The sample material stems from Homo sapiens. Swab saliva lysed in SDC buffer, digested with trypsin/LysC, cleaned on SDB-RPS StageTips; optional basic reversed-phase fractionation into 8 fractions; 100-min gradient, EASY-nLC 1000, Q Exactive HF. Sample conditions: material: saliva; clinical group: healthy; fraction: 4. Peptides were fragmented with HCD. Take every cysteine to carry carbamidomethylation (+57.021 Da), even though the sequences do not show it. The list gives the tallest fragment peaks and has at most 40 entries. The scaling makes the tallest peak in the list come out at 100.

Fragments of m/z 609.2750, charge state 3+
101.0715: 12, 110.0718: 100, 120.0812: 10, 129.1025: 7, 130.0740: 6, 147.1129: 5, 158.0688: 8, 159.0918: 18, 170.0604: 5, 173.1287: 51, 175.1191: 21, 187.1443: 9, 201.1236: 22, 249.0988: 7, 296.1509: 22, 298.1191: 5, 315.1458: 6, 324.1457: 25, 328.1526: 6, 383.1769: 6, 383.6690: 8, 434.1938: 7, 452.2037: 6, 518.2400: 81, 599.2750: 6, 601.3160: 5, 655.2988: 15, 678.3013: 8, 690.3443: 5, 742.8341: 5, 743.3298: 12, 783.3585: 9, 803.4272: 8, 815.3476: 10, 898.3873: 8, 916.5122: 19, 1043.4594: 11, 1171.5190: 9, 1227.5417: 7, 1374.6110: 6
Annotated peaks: 101.0715 = imm Q; 110.0718 = imm H; 120.0812 = imm F; 159.0918 = imm W; 175.1191 = y(1); 296.1509 = a(2); 315.1458 = internal WQ; 324.1457 = b(2); 328.1526 = y(5)++; 383.1769 = y(6)-H2O++; 383.6690 = y(6)-NH3++; 434.1938 = b(3)-H2O; 452.2037 = b(3); 518.2400 = y(4); 599.2750 = b(4); 655.2988 = y(5); 742.8341 = y(12)-H2O++; 743.3298 = y(12)-NH3++; 783.3585 = y(6); 815.3476 = b(6); 898.3873 = y(7); 1043.4594 = b(8); 1171.5190 = b(9); 1227.5417 = y(10); 1374.6110 = y(11)
First choice: HWQFSELDQHPMDR (very strong)
Modifications: none
Calculated mass: 1824.8002 Da
Backbone bonds with an ion: 9 of 13
From protein: SPARC-like protein 1 (SPARCL1, Q14515)
Residues: 593-606
Taxon: Homo sapiens
Measured neutral mass: 1824.803 Da
Stretches of unproven order: H1-W2, S5-E6, P11-D13